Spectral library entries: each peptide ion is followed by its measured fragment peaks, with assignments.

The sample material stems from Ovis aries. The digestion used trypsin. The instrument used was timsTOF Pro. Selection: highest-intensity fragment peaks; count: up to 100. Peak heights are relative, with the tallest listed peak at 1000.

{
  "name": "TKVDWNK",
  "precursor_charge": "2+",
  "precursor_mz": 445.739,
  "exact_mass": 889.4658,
  "peak_list": [[661.329,1000,"y5"],[546.323,199],[562.266,146,"y4"],[395.723,135],[430.211,117,"y3-NH3"],[302.111,72],[386.710,72,"y6-NH3^2"],[368.429,70],[337.685,67],[351.692,64],[418.208,60],[468.258,60],[255.111,57],[350.895,57],[746.367,56],[345.179,55],[413.177,55],[661.393,55],[369.186,54],[466.563,53],[510.005,52],[331.223,51],[652.270,50],[347.227,49],[267.098,48],[228.552,46],[486.310,46],[531.276,46],[394.634,45],[299.135,44],[455.226,44],[498.197,44],[617.359,44],[395.990,43],[416.157,43,"int. DWN"],[467.743,43],[301.130,40],[475.291,40],[506.248,40],[507.252,40],[271.143,39],[418.893,39],[650.289,39],[371.191,39],[408.214,39],[437.749,39],[529.283,38],[346.215,35],[395.215,35,"y6^2"],[527.226,35],[329.219,35,"b3"],[545.263,35],[504.749,34],[738.340,34],[424.732,32],[630.322,32,"b5"],[317.218,31],[458.256,31],[582.296,31],[633.264,31],[381.185,30],[422.185,30],[436.222,30],[671.321,30],[581.270,30],[532.336,28],[789.435,27,"y6"],[311.211,26,"b3-H2O"],[643.313,25,"y5-H2O"],[754.387,25],[379.214,25],[534.245,25],[326.499,24],[388.161,24],[441.558,24],[512.240,24],[185.129,22],[350.496,22],[367.120,22],[412.220,22],[500.211,22],[341.147,21],[398.145,21],[547.289,21],[631.265,21],[327.130,20],[380.568,20],[384.225,20],[530.320,20],[642.745,20],[405.721,19],[476.266,19],[544.343,19],[568.227,19],[303.350,18],[490.200,18],[642.444,18],[281.125,17],[481.162,17],[515.241,17]]
}
Confidence: probable, 85%